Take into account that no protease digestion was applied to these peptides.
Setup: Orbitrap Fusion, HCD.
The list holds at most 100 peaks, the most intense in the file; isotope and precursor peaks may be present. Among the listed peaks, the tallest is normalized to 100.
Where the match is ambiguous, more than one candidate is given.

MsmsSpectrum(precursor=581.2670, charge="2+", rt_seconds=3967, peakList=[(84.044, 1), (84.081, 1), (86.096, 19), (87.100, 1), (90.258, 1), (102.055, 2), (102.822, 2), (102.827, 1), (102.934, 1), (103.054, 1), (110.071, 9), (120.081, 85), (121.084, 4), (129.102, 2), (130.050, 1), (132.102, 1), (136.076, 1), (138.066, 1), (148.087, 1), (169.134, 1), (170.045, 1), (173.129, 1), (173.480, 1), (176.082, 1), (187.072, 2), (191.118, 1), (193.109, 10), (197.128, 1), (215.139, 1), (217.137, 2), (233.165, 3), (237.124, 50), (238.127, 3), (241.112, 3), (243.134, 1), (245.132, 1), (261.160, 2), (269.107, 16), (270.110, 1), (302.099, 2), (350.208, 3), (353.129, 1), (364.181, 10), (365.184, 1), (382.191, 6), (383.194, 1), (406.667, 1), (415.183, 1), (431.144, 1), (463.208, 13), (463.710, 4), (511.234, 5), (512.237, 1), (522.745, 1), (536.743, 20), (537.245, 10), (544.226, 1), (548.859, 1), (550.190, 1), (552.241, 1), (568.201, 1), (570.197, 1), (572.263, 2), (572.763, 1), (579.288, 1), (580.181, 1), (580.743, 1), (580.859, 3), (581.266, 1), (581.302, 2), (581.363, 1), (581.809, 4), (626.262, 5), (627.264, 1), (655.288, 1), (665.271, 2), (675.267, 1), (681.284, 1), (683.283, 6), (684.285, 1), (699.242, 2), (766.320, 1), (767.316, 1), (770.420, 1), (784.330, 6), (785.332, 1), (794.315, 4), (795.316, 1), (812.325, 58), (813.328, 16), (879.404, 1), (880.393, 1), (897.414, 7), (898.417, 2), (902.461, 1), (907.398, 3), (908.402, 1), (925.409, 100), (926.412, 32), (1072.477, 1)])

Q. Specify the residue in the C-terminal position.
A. Alanine [A].

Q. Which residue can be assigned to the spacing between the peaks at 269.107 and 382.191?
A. Here the gap is 113.084, a match for leucine or isoleucine (L/I) with its residue mass of 113.084.

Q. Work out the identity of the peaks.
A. 925.409 [b8], 120.081 [imm F], 812.325 [b7], 237.124 [y2], 926.412 [b8 isotope], 536.743 [b9(2+)], 86.096 [imm L/I], 813.328 [b7 isotope], 269.107 [b2], 463.208 [b8(2+)], 537.245 [b9(2+) isotope], 364.181 [b3-H2O], 110.071 [imm H], 897.414 [a8], 683.283 [b6], 382.191 [b3], 784.330 [a7], 511.234 [b4], 626.262 [b5], 121.084 [imm F isotope], 463.710 [b8(2+) isotope], 794.315 [b7-H2O], 238.127 [y2 isotope], 241.112 [a2], 907.398 [b8-H2O], 350.208 [y3], 233.165 [IF-CO internal], 572.263 [parent-H2O(2+)], 217.137 [MI-CO internal], 898.417 [a8 isotope], 102.055 [imm E], 261.160 [IF internal], 665.271 [b6-H2O], 302.099 [EDG internal], 187.072 [GE internal], 785.332 [a7 isotope], 581.266 [parent(2+)], 270.110 [b2 isotope], 365.184 [b3-H2O isotope], 245.132 [MI internal], 1072.477 [b9], 406.667 [b7(2+)], 655.288 [a6], 572.763 [parent-H2O(2+) isotope], 84.044 [imm E-H2O], 627.264 [b5 isotope], 684.285 [b6 isotope], 908.402 [b8-H2O isotope], 87.100 [imm L/I isotope], 243.134 [IE internal], 383.194 [b3 isotope], 795.316 [b7-H2O isotope], 512.237 [b4 isotope], 431.144 [EDGE internal], 415.183 [IEDG internal], 215.139 [IE-CO internal]

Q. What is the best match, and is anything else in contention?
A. HMIEDGEIFA
Match confidence: 99%